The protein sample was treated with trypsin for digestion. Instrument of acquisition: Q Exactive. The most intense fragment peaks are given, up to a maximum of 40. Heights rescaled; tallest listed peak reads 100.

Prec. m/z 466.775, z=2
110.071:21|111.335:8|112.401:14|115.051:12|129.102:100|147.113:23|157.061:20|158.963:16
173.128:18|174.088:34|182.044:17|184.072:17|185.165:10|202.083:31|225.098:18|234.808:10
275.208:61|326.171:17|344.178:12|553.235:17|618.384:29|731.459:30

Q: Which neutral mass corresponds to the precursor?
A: Computed: 931.535 Da. Method: (m/z − 1.00728) × 2.

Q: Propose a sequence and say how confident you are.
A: NSLETIKK
How sure: confident

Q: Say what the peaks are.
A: y1-H2O = 129.102, y1 = 147.113, a2 = 174.088, b2-H2O = 184.072, b2 = 202.083, y2 = 275.208, y5 = 618.384

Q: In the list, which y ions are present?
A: y1, y2 and y5.

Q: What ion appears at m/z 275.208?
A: m/z 275.208 is identified as y2, representing the last 2 residues (KK), charge 1+.